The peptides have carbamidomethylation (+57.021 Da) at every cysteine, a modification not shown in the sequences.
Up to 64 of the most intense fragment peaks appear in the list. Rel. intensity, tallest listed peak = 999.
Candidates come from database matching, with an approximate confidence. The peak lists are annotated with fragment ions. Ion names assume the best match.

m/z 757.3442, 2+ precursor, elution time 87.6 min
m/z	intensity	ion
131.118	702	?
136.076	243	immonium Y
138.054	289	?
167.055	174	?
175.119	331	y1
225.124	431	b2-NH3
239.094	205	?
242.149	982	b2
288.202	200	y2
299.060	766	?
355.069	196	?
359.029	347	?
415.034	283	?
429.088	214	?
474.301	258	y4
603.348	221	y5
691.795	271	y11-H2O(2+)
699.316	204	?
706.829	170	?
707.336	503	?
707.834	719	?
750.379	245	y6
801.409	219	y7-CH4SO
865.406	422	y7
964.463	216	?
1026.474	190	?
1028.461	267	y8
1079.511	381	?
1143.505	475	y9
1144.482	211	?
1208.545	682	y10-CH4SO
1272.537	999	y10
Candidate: LQEDYDM(ox)ESVLR
Certainty: 0.99
Modified residues: oxidation on M7; Monoisotopic mass: 1512.6766 Da; Precursor error: -1.8 ppm; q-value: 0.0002; Protein match: Serpin B9 (SERPINB9, P50453); Protein positions: 274-285; Organism: Homo sapiens; Neutral mass: 1512.674 Da

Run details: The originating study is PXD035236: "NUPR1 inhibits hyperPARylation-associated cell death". Species: Homo sapiens. Conditions of this sample: strain: MiaPaCa-2; material: cell lysate immunoprecipitate; treatment: control (complete DMEM); time: 24 h; extract: anti-GFP immunoprecipitation (GFP-Trap). Enzyme used for proteolysis: trypsin. Recorded with HCD fragmentation (instrument: Q Exactive Plus).